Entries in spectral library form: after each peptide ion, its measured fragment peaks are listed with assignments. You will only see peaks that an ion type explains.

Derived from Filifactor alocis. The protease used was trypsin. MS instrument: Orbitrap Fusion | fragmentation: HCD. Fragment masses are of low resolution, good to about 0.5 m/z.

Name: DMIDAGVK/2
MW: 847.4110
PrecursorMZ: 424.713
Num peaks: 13
147.10 230 y1
218.96 999 a2
229.07 128 y2-NH3 or b2-H2O
246.16 114 y2
246.97 161 b2
303.13 122 y3
357.09 148 y4-NH3
374.17 535 y4
375.20 138 y4 M+1
489.16 434 y5
490.24 128 y5 M+1
602.29 792 y6
603.36 316 y6 M+1
Match confidence: confident

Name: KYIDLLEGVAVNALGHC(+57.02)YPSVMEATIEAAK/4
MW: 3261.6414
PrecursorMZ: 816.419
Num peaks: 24
261.00 194 b4^2+
289.06 260 y3
418.25 209 y4
632.05 544 y6
703.32 910 y7
704.37 180 y7 M+1
746.31 182 b6
832.36 819 y8
833.41 408 y8 M+1
882.28 179 y16^2+
927.53 398 b17^2+
932.49 304 b8
963.33 805 y9
964.50 372 y9 M+1
974.19 278 y18^2+
1009.22 939 b18^2+
1031.62 409 y19^2+ or b9
1092.10 999 b20-H2O^2+
1100.80 363 b20^2+
1102.44 400 b10
1116.76 299 y21^2+
1141.71 338 b21-H2O^2+
1150.70 396 b21^2+
1216.02 237 b22^2+
Match confidence: confident

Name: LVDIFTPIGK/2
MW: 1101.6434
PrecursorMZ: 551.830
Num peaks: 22
185.10 999 a2
204.05 104 y2
213.12 292 b2
317.19 21 y3
328.15 280 b3
413.36 49 a4
414.28 589 y4
415.22 106 y4 M+1
441.34 21 b4
497.34 22 y5-H2O
515.24 176 y5
516.33 46 y5 M+1
644.38 53 y6-H2O
662.32 300 y6
663.32 88 y6 M+1
775.47 151 y7
776.46 42 y7 M+1
872.36 42 y8-H2O
890.39 836 y8
891.42 457 y8 M+1
989.46 83 y9
990.52 48 y9 M+1
Match confidence: confident

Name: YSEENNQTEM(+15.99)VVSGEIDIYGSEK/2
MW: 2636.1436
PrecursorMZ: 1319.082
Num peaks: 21
420.25 398 y4
509.24 205 b4
583.30 593 y5
584.38 172 y5 M+1
696.29 220 y6
811.32 499 y7
812.34 318 y7 M+1
848.21 181 b7-NH3
865.32 183 b7
924.43 312 y8
925.32 192 y8 M+1
966.21 147 b8
1110.42 481 y10
1197.42 999 y11
1198.36 904 y11 M+1
1225.36 160 b10-NH3
1296.40 497 y12
1297.51 407 y12 M+1
1341.61 137 b11
1542.56 155 y14
1772.54 189 y16
Match confidence: confident

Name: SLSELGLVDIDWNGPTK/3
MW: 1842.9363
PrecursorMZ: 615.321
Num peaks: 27
159.01 199 immonium W
173.12 668 a2 or y3^2+
201.03 413 b2
345.14 94 y3
399.11 96 b4-H2O
402.20 256 y4
499.26 105 y5-NH3
512.18 86 b5-H2O
516.22 245 y5
517.15 112 y5 M+1
569.30 280 b6-H2O
587.32 146 b6
672.32 83 a7
682.28 140 b7-H2O
700.38 139 b7
702.29 557 y6
703.25 193 y6 M+1
799.46 104 b8
817.27 999 y7
818.27 483 y7 M+1
930.36 196 y8
931.37 138 y8 M+1
1028.39 81 y9-NH3
1045.37 559 y9
1046.34 447 y9 M+1
1144.47 208 y10
1145.43 160 y10 M+1
Match confidence: confident